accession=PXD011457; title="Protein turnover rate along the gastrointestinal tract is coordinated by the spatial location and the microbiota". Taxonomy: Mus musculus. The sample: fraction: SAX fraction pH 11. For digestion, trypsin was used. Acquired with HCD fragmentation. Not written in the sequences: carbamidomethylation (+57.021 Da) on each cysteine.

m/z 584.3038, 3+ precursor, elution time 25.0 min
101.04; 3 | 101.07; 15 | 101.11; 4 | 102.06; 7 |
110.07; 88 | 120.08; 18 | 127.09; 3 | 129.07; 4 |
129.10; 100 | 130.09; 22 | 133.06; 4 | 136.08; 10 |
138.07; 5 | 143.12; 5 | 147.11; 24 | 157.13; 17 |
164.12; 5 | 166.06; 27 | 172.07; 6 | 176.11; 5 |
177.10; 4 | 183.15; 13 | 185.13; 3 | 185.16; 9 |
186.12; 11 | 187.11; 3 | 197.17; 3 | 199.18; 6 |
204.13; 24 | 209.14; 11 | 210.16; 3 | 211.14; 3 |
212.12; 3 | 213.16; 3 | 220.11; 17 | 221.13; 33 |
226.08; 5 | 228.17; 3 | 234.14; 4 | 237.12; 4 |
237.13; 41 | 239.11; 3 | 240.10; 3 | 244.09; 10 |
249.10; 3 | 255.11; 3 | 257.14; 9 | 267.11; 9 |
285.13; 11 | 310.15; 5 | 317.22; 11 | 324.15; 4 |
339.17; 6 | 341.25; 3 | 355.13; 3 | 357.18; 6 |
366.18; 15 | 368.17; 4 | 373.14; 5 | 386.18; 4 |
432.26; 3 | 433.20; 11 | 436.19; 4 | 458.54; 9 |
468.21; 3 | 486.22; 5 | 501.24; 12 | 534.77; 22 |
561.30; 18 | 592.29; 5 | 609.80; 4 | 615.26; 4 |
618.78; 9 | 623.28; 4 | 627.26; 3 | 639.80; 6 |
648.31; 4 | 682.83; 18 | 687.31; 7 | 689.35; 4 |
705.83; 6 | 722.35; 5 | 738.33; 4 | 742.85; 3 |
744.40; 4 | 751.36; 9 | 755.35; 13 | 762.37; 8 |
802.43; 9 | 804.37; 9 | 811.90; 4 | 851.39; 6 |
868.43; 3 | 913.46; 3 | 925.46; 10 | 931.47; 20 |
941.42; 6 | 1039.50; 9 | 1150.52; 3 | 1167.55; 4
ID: KVIDQQNGLYRCEK (99%)
Chemical formula: C74H123N23O24S
Calculated monoisotopic mass: 1749.8832 Da
Precursor error: +3.6 ppm
Intensity explained: 28%
Cleavages seen: 11 of 13
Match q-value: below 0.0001
From protein: Replication protein A 70 kDa DNA-binding subunit (Rpa1, Q8VEE4)
Position in protein: 498-511
Observed mass: 1749.890 Da
Residues whose order the peaks leave open: C12-E13
Identified fragments:
- y1-H2O, 129.10
- y1, 147.11
- y1-NH3, 130.09
- immonium Q, 101.07
- y5, 755.35
- y7, 925.46
- immonium Y, 136.08
- y8, 1039.50
- y12^2+, 762.37
- immonium E, 102.06
- y10-NH3^2+, 639.80
- y11^2+, 705.83
- y4, 592.29
- a1, 101.11
- y13^2+, 811.90
- y3, 436.19
- y10^2+, 648.31
- y5-NH3, 738.33
- b2-NH3, 211.14
- b2, 228.17
- y9-NH3, 1150.52
- b2-H2O, 210.16
- y6, 868.43
- b3, 341.25